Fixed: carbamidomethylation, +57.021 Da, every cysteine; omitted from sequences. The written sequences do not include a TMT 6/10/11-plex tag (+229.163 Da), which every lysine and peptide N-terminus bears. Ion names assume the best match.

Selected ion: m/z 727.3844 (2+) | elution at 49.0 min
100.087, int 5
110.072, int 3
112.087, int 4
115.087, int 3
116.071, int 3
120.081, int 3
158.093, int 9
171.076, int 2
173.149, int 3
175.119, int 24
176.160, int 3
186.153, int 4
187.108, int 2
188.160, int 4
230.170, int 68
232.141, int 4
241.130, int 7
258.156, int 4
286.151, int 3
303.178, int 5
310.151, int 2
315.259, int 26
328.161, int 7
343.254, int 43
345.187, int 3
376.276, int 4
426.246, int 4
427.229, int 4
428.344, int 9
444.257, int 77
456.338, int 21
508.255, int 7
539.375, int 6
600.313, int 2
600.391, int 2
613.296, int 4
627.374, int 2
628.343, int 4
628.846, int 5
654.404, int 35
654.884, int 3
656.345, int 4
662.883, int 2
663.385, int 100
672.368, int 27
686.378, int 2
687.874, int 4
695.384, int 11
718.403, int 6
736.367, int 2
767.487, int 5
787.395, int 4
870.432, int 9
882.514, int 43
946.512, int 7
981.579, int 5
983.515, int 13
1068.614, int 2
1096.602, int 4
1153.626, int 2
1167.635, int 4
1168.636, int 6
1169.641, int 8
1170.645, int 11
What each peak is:
y_1: 175.12
y_4: 508.26
y_6: 736.37
b_1: 343.25
b_2: 456.34
b_4: 718.40
b_6: 946.51
y_1-17: 158.09
y_2-64: 258.16
y_3-64: 345.19
y_4-64: 444.26
y_6-64: 672.37
y_7-64: 787.40
b_3-64: 539.38
b_4-64: 654.40
b_5-64: 767.49
b_6-64: 882.51
b_7-64: 981.58
b_8-64: 1068.61
a_1: 315.26
a_2: 428.34
prec-64^2: 695.38
immonium R-17: 112.09
cleaved tag: 230.17
Top hit: LLM(+15.99)DLDVSM(+15.99)R
P(correct): 0.99
Next best: n/a
Formula: C58[13C]4H109N14[15N]O20S2
Mass error: +1.6 ppm
Explained intensity: 63%
Bond coverage: 5 of 9
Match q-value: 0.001
Precursor neutral mass: 1452.754 Da

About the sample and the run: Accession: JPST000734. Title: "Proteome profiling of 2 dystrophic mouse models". The sample analysed here came from Mus musculus. The sample: strain: C57BL/6 background; material: tibialis anterior muscle; health: mixed: healthy and Duchenne muscular dystrophy models; time: 80 weeks of age; multiplexed genotypes: wild type, mdx, mdx52 (3 mice each); fraction: IEF fraction 25. Digest: trypsin. Precursors were fragmented using HCD; instrument: Q Exactive.